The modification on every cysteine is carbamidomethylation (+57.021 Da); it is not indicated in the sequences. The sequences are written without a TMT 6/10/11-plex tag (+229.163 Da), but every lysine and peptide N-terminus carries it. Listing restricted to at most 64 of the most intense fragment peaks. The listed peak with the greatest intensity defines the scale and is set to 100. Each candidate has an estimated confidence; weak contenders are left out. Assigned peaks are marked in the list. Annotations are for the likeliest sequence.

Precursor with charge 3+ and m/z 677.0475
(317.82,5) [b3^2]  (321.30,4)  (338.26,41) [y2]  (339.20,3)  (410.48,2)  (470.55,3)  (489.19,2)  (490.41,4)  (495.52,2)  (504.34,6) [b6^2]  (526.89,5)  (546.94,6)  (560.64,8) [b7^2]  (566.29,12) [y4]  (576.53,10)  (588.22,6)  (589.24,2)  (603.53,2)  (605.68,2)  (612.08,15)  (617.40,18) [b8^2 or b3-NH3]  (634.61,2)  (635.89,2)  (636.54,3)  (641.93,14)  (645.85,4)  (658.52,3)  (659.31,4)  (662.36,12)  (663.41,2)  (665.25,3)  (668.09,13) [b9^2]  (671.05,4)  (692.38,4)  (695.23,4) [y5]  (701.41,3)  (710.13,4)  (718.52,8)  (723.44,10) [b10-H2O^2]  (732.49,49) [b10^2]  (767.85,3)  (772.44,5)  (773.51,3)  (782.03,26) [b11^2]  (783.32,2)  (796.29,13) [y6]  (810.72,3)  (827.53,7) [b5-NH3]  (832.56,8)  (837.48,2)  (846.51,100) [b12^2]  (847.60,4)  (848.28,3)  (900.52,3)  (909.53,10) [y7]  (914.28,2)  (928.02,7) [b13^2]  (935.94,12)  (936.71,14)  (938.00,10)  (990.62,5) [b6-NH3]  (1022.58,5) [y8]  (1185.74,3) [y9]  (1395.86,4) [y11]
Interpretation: TFRPIYILTEVEYR
Conf.: secure
Molecular formula: C93[13C]4H150N21[15N]O25
Calculated mass: 2028.1247 Da
Matched intensity: 61%
Bond coverage: 10 of 13
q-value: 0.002
Specificity: one end was not made by the enzyme
Residues whose order the peaks leave open: T1-R3, P4-I5

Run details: The sample is from Paratrimastix pyriformis. Sample details: material: cells; tmt channels: differential centrifugation subcellular fractions (LOPIT). Proteins were cut into peptides with trypsin. Fragment spectra were generated by CID and measured on Orbitrap Fusion. Fragment masses are of low resolution, good to about 0.5 m/z.